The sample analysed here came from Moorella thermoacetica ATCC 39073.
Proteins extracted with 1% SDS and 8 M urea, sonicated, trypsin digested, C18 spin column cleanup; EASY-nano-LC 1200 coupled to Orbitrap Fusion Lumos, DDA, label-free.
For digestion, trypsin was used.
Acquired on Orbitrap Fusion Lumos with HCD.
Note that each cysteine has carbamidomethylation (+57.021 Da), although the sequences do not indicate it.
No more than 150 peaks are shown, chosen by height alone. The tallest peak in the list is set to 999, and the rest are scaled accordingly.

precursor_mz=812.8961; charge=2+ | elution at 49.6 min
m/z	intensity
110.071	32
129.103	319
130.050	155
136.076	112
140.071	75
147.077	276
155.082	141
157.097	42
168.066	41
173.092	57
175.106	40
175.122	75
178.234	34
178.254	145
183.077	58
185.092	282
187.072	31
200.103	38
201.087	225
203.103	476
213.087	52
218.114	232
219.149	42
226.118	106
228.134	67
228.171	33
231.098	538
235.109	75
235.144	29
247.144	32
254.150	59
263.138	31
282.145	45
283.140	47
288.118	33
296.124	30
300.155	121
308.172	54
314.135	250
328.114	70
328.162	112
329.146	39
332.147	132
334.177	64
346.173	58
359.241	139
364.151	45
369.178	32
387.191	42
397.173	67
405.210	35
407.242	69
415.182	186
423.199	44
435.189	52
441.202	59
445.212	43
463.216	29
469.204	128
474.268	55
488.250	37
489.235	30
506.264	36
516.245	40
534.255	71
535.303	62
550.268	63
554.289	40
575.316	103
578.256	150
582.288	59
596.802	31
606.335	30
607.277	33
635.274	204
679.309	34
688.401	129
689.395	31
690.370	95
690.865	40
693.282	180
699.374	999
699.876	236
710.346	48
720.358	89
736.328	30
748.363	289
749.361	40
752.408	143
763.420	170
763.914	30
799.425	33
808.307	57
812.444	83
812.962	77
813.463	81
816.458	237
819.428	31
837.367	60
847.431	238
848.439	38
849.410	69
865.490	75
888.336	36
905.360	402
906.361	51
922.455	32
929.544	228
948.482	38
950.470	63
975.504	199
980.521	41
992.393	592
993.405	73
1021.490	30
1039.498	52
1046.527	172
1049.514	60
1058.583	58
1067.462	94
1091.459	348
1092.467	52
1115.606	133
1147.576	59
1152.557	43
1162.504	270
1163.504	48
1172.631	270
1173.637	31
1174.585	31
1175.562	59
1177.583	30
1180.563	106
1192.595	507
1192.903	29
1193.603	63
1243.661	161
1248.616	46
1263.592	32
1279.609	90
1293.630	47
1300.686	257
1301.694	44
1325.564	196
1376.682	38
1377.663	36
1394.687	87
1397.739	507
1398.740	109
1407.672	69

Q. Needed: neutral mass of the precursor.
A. Taking the proton mass 1.00728 off the m/z and then multiplying by 2 gives 1623.778 Da.

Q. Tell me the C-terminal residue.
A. Glutamine, Q.

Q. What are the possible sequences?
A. TETTPDDIHGIVQAQ
ID confidence: very high, 99%
Competing matches: none close

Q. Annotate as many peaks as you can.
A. 110.071 imm. H | 130.050 y_1-NH3 | 147.077 y_1 | 200.103 y_2-H2O | 201.087 y_2-NH3 | 203.103 a_2 | 213.087 b_2-H2O | 218.114 y_2 | 231.098 b_2 | 282.145 int(TTP-H2O) | 300.155 int(TTP) | 308.172 int(IHG) | 314.135 b_3-H2O | 328.114 int(PDD) | 328.162 y_3-H2O | 329.146 y_3-NH3 | 332.147 b_3 | 346.173 y_3 | 407.242 int(HGIV) | 415.182 b_4-H2O | 423.199 int(DIHG) | 578.256 int(PDDIH) | 596.802 y_11++ | 752.408 y_7 | 865.490 y_8 | 980.521 y_9 | 1067.462 b_10 | 1152.557 a_11 | 1174.585 y_11-H2O | 1175.562 y_11-NH3 | 1180.563 b_11 | 1192.595 y_11 | 1193.603 y_11 isotope | 1279.609 b_12 | 1293.630 y_12 | 1376.682 y_13-H2O | 1377.663 y_13-NH3 | 1394.687 y_13 | 1407.672 b_13

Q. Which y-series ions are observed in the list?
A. y1, y2, y3, y7, y8, y9, y11, y12 and y13.